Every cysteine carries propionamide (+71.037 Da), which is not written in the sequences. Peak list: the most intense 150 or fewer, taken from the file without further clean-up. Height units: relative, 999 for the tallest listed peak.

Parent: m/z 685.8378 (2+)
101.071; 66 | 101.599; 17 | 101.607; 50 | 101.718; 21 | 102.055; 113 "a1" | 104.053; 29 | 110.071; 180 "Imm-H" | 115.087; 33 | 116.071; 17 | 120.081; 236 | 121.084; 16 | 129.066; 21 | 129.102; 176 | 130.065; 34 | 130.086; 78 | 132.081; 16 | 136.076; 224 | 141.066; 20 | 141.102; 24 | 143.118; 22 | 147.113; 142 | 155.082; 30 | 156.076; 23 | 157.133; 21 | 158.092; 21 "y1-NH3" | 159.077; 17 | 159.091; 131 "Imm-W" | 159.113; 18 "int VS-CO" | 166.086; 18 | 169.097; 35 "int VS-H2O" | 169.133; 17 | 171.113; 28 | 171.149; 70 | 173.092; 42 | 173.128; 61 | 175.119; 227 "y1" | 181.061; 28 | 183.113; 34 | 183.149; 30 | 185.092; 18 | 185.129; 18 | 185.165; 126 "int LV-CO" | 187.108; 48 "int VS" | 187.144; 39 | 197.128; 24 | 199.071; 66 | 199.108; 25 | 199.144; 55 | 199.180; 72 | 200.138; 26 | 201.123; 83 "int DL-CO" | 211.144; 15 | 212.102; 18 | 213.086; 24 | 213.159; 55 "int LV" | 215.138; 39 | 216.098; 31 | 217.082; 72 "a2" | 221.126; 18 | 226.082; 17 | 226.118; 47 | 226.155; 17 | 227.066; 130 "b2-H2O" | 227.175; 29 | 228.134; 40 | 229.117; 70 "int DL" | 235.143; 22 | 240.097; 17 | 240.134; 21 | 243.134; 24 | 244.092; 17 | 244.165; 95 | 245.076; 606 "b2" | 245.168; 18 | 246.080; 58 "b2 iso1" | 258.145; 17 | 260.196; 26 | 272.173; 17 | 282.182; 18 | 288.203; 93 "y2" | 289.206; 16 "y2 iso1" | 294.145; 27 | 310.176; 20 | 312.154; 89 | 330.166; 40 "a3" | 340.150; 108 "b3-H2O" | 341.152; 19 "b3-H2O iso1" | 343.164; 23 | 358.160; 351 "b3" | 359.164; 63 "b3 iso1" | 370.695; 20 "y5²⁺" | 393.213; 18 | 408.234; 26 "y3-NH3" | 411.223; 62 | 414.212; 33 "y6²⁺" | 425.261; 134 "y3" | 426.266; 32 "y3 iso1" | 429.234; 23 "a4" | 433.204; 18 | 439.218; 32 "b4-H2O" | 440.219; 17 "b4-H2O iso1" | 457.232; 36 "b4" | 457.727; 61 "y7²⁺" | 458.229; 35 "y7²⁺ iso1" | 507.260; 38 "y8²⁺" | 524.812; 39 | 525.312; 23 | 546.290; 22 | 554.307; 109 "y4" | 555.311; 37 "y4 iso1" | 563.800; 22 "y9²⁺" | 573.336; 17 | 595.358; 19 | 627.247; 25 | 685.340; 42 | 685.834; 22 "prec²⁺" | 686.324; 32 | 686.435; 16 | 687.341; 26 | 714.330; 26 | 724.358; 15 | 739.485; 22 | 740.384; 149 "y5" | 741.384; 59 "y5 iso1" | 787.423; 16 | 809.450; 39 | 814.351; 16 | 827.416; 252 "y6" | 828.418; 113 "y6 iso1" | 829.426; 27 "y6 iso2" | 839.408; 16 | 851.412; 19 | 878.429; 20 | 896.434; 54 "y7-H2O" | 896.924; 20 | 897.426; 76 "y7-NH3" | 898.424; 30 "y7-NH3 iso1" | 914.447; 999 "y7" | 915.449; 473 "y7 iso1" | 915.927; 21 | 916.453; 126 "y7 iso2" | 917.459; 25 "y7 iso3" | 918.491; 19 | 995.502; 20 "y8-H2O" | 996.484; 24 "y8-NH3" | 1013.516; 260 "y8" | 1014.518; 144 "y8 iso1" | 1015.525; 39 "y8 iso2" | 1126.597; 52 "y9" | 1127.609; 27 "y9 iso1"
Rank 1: EDLVSSWEHIR
Confidence: secure
Alternative assignments: none close
Modified residues: none
Molecular formula: C60H91N17O20
Monoisotopic mass: 1369.6626 Da
Precursor mass error: -1.2 ppm
Share of listed intensity explained: 65%
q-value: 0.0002
Neutral mass: 1369.661 Da

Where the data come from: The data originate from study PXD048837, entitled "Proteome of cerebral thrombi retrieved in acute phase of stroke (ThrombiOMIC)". The origin of the sample is Homo sapiens. Sample conditions: material: cerebral thrombus; clinical group: acute ischemic stroke with large vessel occlusion; treatment: mechanical thrombectomy; extract: gel portion 130-40 kDa, in-gel tryptic digest. The proteins were cleaved with trypsin. These are HCD spectra acquired on Q Exactive.